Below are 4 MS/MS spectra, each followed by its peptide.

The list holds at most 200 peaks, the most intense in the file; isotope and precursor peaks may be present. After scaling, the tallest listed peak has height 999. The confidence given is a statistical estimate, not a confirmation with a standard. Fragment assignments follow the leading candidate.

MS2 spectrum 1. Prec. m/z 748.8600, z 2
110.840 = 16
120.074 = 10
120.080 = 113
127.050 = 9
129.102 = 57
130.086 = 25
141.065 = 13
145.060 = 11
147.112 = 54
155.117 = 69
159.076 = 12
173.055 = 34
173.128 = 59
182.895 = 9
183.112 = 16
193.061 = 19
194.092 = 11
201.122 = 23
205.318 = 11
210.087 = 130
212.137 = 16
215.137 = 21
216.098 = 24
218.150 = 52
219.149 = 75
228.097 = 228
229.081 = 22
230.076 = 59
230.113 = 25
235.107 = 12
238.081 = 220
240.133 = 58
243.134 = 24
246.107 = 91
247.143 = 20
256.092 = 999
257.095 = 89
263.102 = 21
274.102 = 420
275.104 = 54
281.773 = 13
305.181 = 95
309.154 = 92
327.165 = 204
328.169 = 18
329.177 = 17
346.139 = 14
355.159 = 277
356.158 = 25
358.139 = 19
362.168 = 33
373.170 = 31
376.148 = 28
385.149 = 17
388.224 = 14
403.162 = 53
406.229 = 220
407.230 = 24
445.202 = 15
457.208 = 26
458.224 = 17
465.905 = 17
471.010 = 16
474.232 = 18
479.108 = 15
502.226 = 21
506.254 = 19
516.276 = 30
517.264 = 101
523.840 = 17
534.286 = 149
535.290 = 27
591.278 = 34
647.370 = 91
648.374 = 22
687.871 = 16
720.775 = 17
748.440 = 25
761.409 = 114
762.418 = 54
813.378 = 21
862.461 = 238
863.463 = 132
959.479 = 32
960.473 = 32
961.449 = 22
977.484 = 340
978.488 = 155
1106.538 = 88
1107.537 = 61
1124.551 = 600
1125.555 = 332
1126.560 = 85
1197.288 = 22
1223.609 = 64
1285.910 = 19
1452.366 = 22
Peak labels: 120.080 [immonium F], 129.102 [y1-H2O], 130.086 [y1-NH3], 141.065 [internal GT-H2O], 145.060 [a2], 147.112 [y1], 159.076 [internal GT], 173.055 [b2], 201.122 [y2-NH3], 216.098 [internal TN], 218.150 [y2], 219.149 [internal VF-CO], 230.113 [internal QT], 235.107 [internal FD-CO], 246.107 [a3], 247.143 [internal VF], 256.092 [b3-H2O], 257.095 [b3-H2O M+1], 263.102 [internal FD], 274.102 [b3], 275.104 [b3 M+1], 305.181 [y3], 355.159 [b4-H2O], 362.168 [internal VFD], 373.170 [b4], 406.229 [y4], 407.230 [y4 M+1], 502.226 [b5-H2O], 516.276 [y5-H2O], 517.264 [y5-NH3], 534.286 [y5], 535.290 [y5 M+1], 647.370 [y6], 648.374 [y6 M+1], 761.409 [y7], 762.418 [y7 M+1], 862.461 [y8], 863.463 [y8 M+1], 959.479 [y9-H2O], 977.484 [y9], 978.488 [y9 M+1], 1106.538 [y10-H2O], 1107.537 [y10-H2O M+1], 1124.551 [y10], 1125.555 [y10 M+1], 1126.560 [y10 M+2]
Top hit: DGTVFDTNIQTSAK
Assignment confidence: firm
Alternatives: none close
Chemical formula: C63H101N17O25 | Calculated mass: 1495.7155 Da | Error: -6.7 ppm | Order not shown by the fragments: D1-G2

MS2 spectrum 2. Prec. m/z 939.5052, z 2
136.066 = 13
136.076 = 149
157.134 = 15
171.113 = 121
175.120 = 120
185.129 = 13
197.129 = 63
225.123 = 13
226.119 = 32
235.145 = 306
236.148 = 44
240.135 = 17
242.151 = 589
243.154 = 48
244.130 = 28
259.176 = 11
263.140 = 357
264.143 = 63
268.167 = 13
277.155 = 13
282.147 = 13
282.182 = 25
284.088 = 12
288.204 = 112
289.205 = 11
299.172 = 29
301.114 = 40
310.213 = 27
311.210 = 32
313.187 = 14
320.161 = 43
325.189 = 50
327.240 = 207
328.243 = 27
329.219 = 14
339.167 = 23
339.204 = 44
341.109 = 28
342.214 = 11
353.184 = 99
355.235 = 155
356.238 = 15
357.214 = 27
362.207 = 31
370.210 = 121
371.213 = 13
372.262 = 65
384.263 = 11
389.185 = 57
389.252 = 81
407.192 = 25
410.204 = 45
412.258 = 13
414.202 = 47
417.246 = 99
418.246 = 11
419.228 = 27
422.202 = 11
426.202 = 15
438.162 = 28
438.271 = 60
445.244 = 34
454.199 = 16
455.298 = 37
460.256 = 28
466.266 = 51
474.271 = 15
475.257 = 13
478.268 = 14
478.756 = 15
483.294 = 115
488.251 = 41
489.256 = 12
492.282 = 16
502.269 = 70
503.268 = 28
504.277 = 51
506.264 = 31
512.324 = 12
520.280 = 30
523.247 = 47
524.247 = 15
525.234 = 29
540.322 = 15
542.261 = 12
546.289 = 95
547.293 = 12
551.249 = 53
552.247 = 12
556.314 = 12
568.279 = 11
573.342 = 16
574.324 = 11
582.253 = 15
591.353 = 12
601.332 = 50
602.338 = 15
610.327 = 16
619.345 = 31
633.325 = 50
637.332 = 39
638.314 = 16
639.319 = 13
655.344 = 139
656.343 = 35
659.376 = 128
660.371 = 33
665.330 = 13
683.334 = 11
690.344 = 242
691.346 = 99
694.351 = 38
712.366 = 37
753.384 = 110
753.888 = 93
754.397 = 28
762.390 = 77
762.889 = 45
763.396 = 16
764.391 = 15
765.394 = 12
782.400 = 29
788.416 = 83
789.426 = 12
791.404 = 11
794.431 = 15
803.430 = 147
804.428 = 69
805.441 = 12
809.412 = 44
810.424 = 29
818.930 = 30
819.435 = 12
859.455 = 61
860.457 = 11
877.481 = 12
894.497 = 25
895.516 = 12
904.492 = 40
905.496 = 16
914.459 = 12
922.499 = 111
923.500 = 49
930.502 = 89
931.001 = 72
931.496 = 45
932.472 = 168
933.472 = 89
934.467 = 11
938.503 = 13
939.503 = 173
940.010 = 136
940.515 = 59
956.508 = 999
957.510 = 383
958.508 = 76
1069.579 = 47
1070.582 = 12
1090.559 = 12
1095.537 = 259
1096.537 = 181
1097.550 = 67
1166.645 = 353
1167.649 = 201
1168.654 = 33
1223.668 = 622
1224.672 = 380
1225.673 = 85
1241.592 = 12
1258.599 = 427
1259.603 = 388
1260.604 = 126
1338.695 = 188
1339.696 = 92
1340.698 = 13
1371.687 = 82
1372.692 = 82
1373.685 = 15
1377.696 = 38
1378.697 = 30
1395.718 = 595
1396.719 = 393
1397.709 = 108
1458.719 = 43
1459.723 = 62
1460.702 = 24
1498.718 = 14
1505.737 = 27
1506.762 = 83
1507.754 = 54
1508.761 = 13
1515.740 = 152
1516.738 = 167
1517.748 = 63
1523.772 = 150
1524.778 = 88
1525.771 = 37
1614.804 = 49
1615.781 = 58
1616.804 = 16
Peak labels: 157.134 [internal AL-CO], 171.113 [b2], 175.120 [y1], 185.129 [internal AL], 242.151 [b3], 243.154 [b3 M+1], 268.167 [internal GPL], 282.182 [internal LPA], 288.204 [y2], 289.205 [y2 M+1], 299.172 [internal LQG], 301.114 [internal QGD], 313.187 [internal ALQ], 327.240 [a4], 328.243 [a4 M+1], 355.235 [b4], 356.238 [b4 M+1], 370.210 [internal GALQ], 371.213 [internal GALQ M+1], 414.202 [internal LQGD], 417.246 [y3], 418.246 [y3 M+1], 455.298 [a5], 466.266 [b5-NH3], 483.294 [b5], 546.289 [y4], 547.293 [y4 M+1], 637.332 [b7-H2O], 638.314 [b7-NH3], 639.319 [b7-NH3 M+1], 655.344 [b7], 656.343 [b7 M+1], 659.376 [y5], 694.351 [b8-H2O], 712.366 [b8], 753.384 [y14-H2O++], 753.888 [y14-H2O++ M+1], 762.390 [y14++], 762.889 [y14++ M+1], 763.396 [y14++ M+2], 788.416 [y6], 789.426 [y6 M+1], 791.404 [b9-H2O], 809.412 [b9], 818.930 [y15++], 819.435 [y15++ M+1], 859.455 [y7], 860.457 [y7 M+1], 904.492 [b10-H2O], 905.496 [b10-H2O M+1], 922.499 [b10], 923.500 [b10 M+1], 930.502 [precursor-H2O++], 931.001 [precursor-H2O++ M+1], 931.496 [precursor-H2O++ M+2], 939.503 [precursor++], 940.010 [precursor++ M+1], 940.515 [precursor++ M+2], 956.508 [y8], 957.510 [y8 M+1], 958.508 [y8 M+2], 1166.645 [y10], 1167.649 [y10 M+1], 1168.654 [y10 M+2], 1223.668 [y11], 1224.672 [y11 M+1], 1225.673 [y11 M+2], 1338.695 [y12], 1339.696 [y12 M+1], 1340.698 [y12 M+2], 1377.696 [y13-H2O], 1378.697 [y13-H2O M+1], 1395.718 [y13], 1396.719 [y13 M+1], 1523.772 [y14], 1524.778 [y14 M+1], 1525.771 [y14 M+2]
Top hit: LGALQGDGPLPAELEELR
Assignment confidence: firm
Alternatives: none close
Chemical formula: C82H136N22O28 | Calculated mass: 1876.9894 Da | Error: +3.4 ppm | Order not shown by the fragments: L1-G2

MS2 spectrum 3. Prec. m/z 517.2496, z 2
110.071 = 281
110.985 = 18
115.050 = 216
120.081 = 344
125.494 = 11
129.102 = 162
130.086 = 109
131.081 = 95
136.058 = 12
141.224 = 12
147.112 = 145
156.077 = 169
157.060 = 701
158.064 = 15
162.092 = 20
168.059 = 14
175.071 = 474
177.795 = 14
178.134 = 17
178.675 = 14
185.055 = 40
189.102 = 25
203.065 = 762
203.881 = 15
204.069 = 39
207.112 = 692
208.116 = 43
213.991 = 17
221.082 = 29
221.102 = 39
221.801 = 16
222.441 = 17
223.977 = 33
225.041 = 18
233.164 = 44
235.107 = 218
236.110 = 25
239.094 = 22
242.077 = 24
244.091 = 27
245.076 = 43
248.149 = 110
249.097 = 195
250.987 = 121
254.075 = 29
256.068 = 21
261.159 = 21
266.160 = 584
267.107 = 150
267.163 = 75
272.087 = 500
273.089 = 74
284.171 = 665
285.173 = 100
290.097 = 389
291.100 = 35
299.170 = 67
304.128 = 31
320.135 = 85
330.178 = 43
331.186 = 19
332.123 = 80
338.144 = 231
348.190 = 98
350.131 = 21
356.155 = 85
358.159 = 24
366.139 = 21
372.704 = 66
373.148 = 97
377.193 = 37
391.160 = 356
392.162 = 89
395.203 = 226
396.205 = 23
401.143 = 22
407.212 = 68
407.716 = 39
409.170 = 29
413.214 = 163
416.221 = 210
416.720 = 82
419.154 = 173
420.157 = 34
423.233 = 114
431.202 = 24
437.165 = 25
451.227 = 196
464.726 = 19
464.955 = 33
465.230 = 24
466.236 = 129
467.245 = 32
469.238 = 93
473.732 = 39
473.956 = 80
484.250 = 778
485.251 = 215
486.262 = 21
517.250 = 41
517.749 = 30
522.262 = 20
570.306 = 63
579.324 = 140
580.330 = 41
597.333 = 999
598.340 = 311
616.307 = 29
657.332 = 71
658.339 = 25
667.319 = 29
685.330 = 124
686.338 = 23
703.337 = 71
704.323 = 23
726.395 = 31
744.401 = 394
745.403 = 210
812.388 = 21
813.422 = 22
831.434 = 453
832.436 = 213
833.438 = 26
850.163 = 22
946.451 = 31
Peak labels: 110.071 [immonium H], 120.081 [immonium F], 129.102 [y1-H2O], 130.086 [y1-NH3], 147.112 [y1], 175.071 [a2], 185.055 [b2-H2O], 203.065 [b2], 204.069 [b2 M+1], 207.112 [internal SF-CO], 208.116 [internal SF-CO M+1], 233.164 [internal FL-CO], 235.107 [internal SF], 236.110 [internal SF M+1], 249.097 [internal EH-H2O], 261.159 [internal FL], 266.160 [y2-H2O], 267.107 [internal EH], 267.163 [y2-H2O M+1], 272.087 [b3-H2O], 273.089 [b3-H2O M+1], 284.171 [y2], 285.173 [y2 M+1], 290.097 [b3], 291.100 [b3 M+1], 299.170 [y5++], 320.135 [internal AEH-H2O], 330.178 [internal SFL-H2O], 332.123 [internal DSF-H2O], 338.144 [internal AEH], 348.190 [internal SFL], 350.131 [internal DSF], 372.704 [y6++], 395.203 [y3-H2O], 396.205 [y3-H2O M+1], 407.212 [y7-H2O++], 407.716 [y7-H2O++ M+1], 409.170 [a4], 413.214 [y3], 416.221 [y7++], 416.720 [y7++ M+1], 419.154 [b4-H2O], 420.157 [b4-H2O M+1], 437.165 [b4], 451.227 [internal LAEH], 464.726 [y8-H2O++], 466.236 [y4-H2O], 473.732 [y8++], 484.250 [y4], 485.251 [y4 M+1], 517.250 [precursor++], 517.749 [precursor++ M+1], 579.324 [y5-H2O], 580.330 [y5-H2O M+1], 597.333 [y5], 598.340 [y5 M+1], 726.395 [y6-H2O], 744.401 [y6], 745.403 [y6 M+1], 813.422 [y7-H2O], 831.434 [y7], 832.436 [y7 M+1], 833.438 [y7 M+2], 946.451 [y8]
Top hit: SDSFLAEHK
Assignment confidence: firm
Alternatives: none close
Chemical formula: C45H68N12O16 | Calculated mass: 1032.4876 Da | Error: -2.9 ppm | Order not shown by the fragments: none

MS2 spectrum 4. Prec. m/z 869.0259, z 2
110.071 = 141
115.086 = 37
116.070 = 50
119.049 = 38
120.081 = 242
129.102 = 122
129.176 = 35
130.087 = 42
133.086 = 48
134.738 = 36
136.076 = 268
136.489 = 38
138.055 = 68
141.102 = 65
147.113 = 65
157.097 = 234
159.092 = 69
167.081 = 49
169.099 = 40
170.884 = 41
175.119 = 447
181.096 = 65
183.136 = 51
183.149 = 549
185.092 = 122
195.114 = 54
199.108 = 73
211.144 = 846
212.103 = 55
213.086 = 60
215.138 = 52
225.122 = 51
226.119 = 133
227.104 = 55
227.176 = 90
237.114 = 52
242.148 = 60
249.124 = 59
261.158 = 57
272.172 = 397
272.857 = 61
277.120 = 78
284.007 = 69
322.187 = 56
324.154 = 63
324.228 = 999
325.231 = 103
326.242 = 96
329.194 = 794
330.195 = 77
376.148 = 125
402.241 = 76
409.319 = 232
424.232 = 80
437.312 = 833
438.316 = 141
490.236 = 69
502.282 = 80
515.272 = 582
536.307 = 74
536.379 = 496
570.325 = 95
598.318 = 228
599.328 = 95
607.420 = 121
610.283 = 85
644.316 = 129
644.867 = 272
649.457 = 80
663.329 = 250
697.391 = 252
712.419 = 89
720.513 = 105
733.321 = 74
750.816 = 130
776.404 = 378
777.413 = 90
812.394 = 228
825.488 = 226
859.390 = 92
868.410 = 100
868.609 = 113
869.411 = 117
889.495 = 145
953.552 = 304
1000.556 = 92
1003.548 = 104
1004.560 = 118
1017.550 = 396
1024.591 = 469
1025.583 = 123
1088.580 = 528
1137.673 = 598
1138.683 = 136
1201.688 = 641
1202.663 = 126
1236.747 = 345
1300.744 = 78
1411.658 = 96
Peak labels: 175.119 [y1], 183.149 [a2], 211.144 [b2], 227.176 [internal LL], 242.148 [internal QL], 324.228 [b3], 325.231 [b3 M+1], 326.242 [internal LLV], 402.241 [y3], 409.319 [a4], 437.312 [b4], 438.316 [b4 M+1], 536.379 [b5], 599.328 [y5-CH4SO], 649.457 [b6], 663.329 [y5], 720.513 [b7], 776.404 [y6], 777.413 [y6 M+1], 825.488 [y7-CH4SO], 889.495 [y7], 953.552 [y8-CH4SO], 1017.550 [y8], 1024.591 [y9-CH4SO], 1088.580 [y9], 1137.673 [y10-CH4SO], 1138.683 [y10-CH4SO M+1], 1201.688 [y10], 1236.747 [y11-CH4SO], 1300.744 [y11]
Top hit: PLLLVLAQLINM[+15.9949]NLR
Assignment confidence: firm
Alternatives: none close
Chemical formula: C79H141N21O20S | Calculated mass: 1736.0382 Da | Error: -0.6 ppm | Order not shown by the fragments: P1-L2, N11-M12, N13-L14

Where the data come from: Source species: Homo sapiens. Fragmentation mode: HCD.